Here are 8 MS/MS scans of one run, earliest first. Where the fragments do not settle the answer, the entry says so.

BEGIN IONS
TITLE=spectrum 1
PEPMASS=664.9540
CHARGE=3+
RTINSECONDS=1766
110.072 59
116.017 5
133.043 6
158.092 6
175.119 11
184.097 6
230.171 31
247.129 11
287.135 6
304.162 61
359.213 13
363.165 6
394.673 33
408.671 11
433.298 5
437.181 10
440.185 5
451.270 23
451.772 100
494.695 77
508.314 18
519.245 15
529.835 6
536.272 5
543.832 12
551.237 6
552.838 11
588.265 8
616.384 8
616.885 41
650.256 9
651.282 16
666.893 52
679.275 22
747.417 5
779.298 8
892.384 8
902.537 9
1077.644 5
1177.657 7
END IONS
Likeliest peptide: no reliable match

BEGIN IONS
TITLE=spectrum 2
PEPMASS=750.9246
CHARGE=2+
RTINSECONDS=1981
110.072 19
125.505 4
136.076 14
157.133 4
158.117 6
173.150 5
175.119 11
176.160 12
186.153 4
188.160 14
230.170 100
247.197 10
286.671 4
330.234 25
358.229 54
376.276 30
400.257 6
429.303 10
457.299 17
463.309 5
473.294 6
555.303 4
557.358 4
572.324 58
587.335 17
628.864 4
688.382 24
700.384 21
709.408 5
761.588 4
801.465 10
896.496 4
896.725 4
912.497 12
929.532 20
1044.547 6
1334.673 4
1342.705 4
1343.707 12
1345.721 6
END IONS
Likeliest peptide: [+229.1629]-QVDQLTND[-18.0106]K[+229.1629], 0.90
Fragment matches: 230.17 = whole tag | 330.23 = a1 | 358.23 = b1 | 376.28 = y1 | 429.30 = a2 | 457.30 = b2 | 473.29 = y2 | 555.30 = b3-NH3 | 572.32 = b3 | 587.34 = y3 | 688.38 = y4 | 700.38 = b4 | 801.47 = y5 | 896.50 = b6-H2O | 912.50 = y6-NH3 | 929.53 = y6 | 1044.55 = y7

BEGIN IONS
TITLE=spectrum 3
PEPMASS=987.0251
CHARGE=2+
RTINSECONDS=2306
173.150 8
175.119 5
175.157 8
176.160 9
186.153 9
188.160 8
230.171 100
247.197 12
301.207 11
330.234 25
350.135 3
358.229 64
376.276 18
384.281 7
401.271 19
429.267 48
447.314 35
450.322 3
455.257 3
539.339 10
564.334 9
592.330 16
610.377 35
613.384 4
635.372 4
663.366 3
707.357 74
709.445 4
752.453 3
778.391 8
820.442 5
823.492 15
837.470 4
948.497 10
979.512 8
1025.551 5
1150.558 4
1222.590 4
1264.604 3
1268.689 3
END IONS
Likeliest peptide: [+229.1629]-QAYDLQSDNVYK[+229.1629]A, 0.99
Fragment matches: 230.17 = whole tag | 330.23 = a1 | 350.14 = internal-AYD | 358.23 = b1 | 401.27 = a2 | 429.27 = b2 | 447.31 = y2 | 564.33 = a3 | 592.33 = b3 | 610.38 = y3 | 707.36 = b4 | 709.45 = y4 | 820.44 = b5 | 823.49 = y5 | 948.50 = b6 | 1025.55 = y7 | 1150.56 = b8 | 1264.60 = b9

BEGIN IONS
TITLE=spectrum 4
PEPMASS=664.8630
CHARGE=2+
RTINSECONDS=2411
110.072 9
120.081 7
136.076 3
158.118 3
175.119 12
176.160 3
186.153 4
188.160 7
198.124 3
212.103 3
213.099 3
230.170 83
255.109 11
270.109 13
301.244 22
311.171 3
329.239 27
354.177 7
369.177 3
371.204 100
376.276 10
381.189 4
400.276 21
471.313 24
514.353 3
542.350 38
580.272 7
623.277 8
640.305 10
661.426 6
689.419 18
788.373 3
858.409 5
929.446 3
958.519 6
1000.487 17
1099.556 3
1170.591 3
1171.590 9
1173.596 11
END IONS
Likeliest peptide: [+229.1629]-VAAAFPGDVD[-18.0106]R, 0.90
Fragment matches: 120.08 = imm. F | 175.12 = y1 | 230.17 = whole tag | 255.11 = y2-NH3 | 270.11 = internal-PGD | 301.24 = a1 | 329.24 = b1 | 354.18 = y3-NH3 | 369.18 = internal-PGDV | 371.20 = y3 | 400.28 = b2 | 471.31 = b3 | 514.35 = a4 | 542.35 = b4 | 623.28 = y6-NH3 | 640.31 = y6 | 661.43 = a5 | 689.42 = b5 | 858.41 = y8 | 929.45 = y9 | 958.52 = b8 | 1000.49 = y10

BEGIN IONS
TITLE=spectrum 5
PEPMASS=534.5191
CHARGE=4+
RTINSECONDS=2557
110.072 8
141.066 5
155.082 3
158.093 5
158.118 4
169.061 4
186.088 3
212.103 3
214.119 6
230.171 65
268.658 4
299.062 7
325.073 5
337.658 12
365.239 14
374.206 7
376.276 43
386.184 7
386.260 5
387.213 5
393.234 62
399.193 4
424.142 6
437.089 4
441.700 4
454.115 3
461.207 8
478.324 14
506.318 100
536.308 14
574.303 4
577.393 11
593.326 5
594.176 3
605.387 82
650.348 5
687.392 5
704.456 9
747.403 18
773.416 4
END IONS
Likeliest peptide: unassigned

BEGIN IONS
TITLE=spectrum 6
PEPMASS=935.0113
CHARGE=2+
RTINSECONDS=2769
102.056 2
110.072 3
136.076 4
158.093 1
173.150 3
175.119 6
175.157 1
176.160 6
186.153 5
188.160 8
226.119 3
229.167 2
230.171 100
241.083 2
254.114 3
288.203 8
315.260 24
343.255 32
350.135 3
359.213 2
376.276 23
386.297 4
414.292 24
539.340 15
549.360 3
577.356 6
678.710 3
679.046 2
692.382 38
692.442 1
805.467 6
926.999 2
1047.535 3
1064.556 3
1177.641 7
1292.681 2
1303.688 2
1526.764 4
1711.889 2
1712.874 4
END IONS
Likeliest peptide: [+229.1629]-IAYDLQSD[-18.0106]NVYK[+229.1629], 0.65; [+229.1629]-IAYDLQS[-18.0106]DNVYK[+229.1629], 0.20
The doubt is over which residue is modified.
Fragment matches for the first candidate: 136.08 = imm. Y | 230.17 = whole tag | 315.26 = a1 | 343.26 = b1 | 350.14 = internal-AYD | 376.28 = y1 | 386.30 = a2 | 414.29 = b2 | 539.34 = y2 | 549.36 = a3 | 577.36 = b3 | 692.38 = b4 | 805.47 = b5 | 1047.54 = y7-NH3 | 1064.56 = y7 | 1177.64 = y8 | 1292.68 = y9 | 1526.76 = y11

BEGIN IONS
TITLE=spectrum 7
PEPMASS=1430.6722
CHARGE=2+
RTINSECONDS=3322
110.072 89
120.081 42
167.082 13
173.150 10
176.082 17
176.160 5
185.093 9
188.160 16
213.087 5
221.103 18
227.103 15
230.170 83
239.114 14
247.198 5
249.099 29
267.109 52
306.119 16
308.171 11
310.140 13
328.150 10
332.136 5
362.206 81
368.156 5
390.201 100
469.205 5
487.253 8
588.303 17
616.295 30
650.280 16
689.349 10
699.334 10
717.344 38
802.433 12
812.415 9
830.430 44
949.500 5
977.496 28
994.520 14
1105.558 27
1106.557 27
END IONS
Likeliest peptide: [+229.1629]-C[+57.0215]PETLFQPSFIGM[+15.9949]ESAGIHETTY, 0.80; [+229.1629]-C[+57.0215]PETLFQP[+15.9949]SFIGMESAGIHETTY, 0.05
The doubt is over which residue is modified.
Fragment matches for the first candidate: 110.07 = imm. H | 120.08 = imm. F | 167.08 = internal-PS-H2O | 185.09 = internal-PS | 227.10 = internal-PE | 230.17 = whole tag | 239.11 = internal-HE-CO | 249.10 = internal-HE-H2O | 267.11 = internal-HE | 308.17 = internal-GIH | 310.14 = internal-PET-H2O | 328.15 = internal-PET | 362.21 = a1 | 368.16 = internal-HET | 390.20 = b1 | 469.21 = internal-HETT | 487.25 = b2 | 588.30 = a3 | 616.30 = b3 | 650.28 = y5 | 689.35 = a4 | 699.33 = b4-H2O | 717.34 = b4 | 802.43 = a5 | 812.42 = b5-H2O | 830.43 = b5 | 949.50 = a6 | 977.50 = b6 | 1105.56 = b7 | 1106.56 = b7 iso1

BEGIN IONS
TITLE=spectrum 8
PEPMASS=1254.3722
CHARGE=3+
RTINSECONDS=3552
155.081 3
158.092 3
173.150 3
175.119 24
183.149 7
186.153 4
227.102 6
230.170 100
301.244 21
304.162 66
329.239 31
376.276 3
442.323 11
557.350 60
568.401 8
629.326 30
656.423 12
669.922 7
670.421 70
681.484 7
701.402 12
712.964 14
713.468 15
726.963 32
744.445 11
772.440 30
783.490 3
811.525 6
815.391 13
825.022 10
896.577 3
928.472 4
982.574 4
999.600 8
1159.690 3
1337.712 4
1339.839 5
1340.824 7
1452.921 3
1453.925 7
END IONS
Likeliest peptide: [+229.1629]-VLDSGAPIK[+229.1629]IPVGPETLGRIM[+15.9949]N[+0.9840]VIGEPIDER, 0.50; [+229.1629]-VLDSGAPIK[+229.1629]IPVGPETLGRIM[+15.9949]NVIGEPIDER via the M+1 peak, 0.30
The extra dalton could be deamidation or an isotope peak.
Fragment matches for the first candidate: 155.08 = internal-GP | 158.09 = y1-NH3 | 175.12 = y1 | 227.10 = internal-PE | 230.17 = whole tag | 301.24 = a1 | 304.16 = y2 | 329.24 = b1 | 442.32 = b2 | 557.35 = b3 | 568.40 = internal-PIK[+229.1629] | 629.33 = y5 | 670.42 = b9^2 | 681.48 = internal-PIK[+229.1629]I | 701.40 = b5 | 726.96 = b10^2 | 744.45 = a6 | 772.44 = b6 | 815.39 = y7 | 825.02 = b12^2 | 928.47 = y8 | 982.57 = b8 | 1339.84 = b9 | 1452.92 = b10

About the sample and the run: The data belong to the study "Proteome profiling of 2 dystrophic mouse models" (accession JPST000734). Sampled organism(s): Mus musculus. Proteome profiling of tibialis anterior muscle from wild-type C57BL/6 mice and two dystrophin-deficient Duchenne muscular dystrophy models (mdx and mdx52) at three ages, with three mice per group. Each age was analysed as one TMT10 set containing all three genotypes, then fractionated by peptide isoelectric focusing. Muscle cryosections lysed in SDS, filter-aided digestion with trypsin, TMT10plex labelling, IPG-IEF pH 3.7-4.9 peptide fractionation; nanoLC C18 with DMSO/formic acid gradient, Q Exactive data-dependent top-5 HCD. Sample details: strain: C57BL/6 background; material: tibialis anterior muscle; health: mixed: healthy and Duchenne muscular dystrophy models; time: 80 weeks of age; multiplexed genotypes: wild type, mdx, mdx52 (3 mice each); fraction: IEF fraction 30. The proteins had been digested by trypsin. Instrument: Q Exactive; fragmentation: HCD.